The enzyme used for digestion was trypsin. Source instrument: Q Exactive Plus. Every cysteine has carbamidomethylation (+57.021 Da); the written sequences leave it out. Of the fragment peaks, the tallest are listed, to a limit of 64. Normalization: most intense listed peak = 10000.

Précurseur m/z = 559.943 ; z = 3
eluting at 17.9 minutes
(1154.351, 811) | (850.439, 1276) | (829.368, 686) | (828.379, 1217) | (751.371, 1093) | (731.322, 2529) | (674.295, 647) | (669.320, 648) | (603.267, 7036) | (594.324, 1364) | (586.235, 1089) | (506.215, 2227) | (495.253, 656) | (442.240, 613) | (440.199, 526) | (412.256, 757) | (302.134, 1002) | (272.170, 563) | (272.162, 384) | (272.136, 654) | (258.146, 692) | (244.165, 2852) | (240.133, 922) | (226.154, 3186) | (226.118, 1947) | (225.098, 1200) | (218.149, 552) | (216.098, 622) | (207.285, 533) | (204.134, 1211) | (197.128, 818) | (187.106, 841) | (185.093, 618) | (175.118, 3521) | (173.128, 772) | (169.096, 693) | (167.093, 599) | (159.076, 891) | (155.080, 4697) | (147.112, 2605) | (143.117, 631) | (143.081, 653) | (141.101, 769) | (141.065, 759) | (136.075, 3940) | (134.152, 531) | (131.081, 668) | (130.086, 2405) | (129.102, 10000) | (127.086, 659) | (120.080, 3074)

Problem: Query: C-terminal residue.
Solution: Asparagine, written N.

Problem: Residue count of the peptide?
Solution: 17 amino acid residues.

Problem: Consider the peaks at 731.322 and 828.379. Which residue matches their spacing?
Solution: Observed difference: 97.057. Matching residue: proline (P). Residue mass: 97.053.

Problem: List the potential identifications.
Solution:
- AANPKPGDVPGAPGCRN (prob. 0.99)

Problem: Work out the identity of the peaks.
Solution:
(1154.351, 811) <?> | (850.439, 1276) <b9> | (829.368, 686) <?> | (828.379, 1217) <y8> | (751.371, 1093) <b8> | (731.322, 2529) <y7> | (674.295, 647) <y6> | (669.320, 648) <?> | (603.267, 7036) <y5> | (594.324, 1364) <int(PKPGDV)> | (586.235, 1089) <y5-17> | (506.215, 2227) <y4> | (495.253, 656) <int(PKPGD)> | (442.240, 613) <?> | (440.199, 526) <?> | (412.256, 757) <?> | (302.134, 1002) <y5^2+> | (272.170, 563) <?> | (272.162, 384) <?> | (272.136, 654) <y2-17> | (258.146, 692) <?> | (244.165, 2852) <?> | (240.133, 922) <?> | (226.154, 3186) <?> | (226.118, 1947) <int(PGA)> | (225.098, 1200) <y3^2+> | (218.149, 552) <?> | (216.098, 622) <?> | (207.285, 533) <?> | (204.134, 1211) <?> | (197.128, 818) <?> | (187.106, 841) <?> | (185.093, 618) <?> | (175.118, 3521) <?> | (173.128, 772) <?> | (169.096, 693) <?> | (167.093, 599) <?> | (159.076, 891) <?> | (155.080, 4697) <?> | (147.112, 2605) <?> | (143.117, 631) <?> | (143.081, 653) <b2> | (141.101, 769) <?> | (141.065, 759) <?> | (136.075, 3940) <?> | (134.152, 531) <?> | (131.081, 668) <?> | (130.086, 2405) <?> | (129.102, 10000) <?> | (127.086, 659) <?> | (120.080, 3074) <?>

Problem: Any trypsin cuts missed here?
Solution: 1, located after R16.

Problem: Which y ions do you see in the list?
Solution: y3, y4, y5, y6, y7 and y8.

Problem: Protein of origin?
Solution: Uncharacterized protein (PHATRDRAFT_54979, B7G965), residues 113 to 129.